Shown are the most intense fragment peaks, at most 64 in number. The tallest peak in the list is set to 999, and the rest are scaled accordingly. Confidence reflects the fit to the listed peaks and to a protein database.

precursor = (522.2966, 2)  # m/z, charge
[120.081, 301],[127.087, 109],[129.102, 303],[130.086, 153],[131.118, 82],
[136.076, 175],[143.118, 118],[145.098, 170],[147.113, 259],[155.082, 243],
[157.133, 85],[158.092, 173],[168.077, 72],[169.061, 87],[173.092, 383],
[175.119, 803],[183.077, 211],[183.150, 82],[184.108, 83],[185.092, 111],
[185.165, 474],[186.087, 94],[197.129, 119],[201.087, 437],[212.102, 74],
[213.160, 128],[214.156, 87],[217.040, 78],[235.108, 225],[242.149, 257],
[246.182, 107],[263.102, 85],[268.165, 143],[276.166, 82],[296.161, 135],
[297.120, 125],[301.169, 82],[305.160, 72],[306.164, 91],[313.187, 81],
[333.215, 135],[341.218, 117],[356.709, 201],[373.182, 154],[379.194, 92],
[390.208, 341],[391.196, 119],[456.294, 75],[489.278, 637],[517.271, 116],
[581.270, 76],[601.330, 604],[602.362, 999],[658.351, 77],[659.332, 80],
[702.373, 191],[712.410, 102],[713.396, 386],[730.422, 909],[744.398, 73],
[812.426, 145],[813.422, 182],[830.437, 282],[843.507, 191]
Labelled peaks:
158.092,y1-NH3+
173.092,a2+
175.119,y1+
183.077,b2-H2O+
185.165,internal LV-CO
201.087,b2+
213.160,internal LV
214.156,internal IQ-CO
242.149,internal IQ
276.166,y2+
296.161,b3-H2O+
313.187,internal AIQ
341.218,internal QLV
356.709,y6-H2O++
373.182,y3-NH3+
390.208,y3+
489.278,y4+
602.362,y5+
712.410,y6-H2O+
713.396,y6-NH3+
730.422,y6+
843.507,y7+
Candidates:
1. EAIQLVNTR (99%)
PTMs: none | Elemental formula: C44H78N14O15 | Theoretical neutral mass: 1042.5771 Da | Precursor error: +1.5 ppm | Intensity explained: 55% | Bonds covered: 7 of 8 | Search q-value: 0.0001 | Source protein: Delta-1-pyrroline-5-carboxylate synthase (Aldh18a1, Q9Z110) | Taxon: Mus musculus | Observed mass: 1042.579 Da

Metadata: The sample analysed here came from Mus musculus. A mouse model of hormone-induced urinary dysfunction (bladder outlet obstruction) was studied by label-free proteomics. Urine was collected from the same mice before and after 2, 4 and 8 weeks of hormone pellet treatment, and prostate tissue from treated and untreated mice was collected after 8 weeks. Experimental condition: material: prostate; treatment: untreated; time: 8 weeks. The protease used was trypsin. Instrument: Q Exactive; fragmentation: HCD.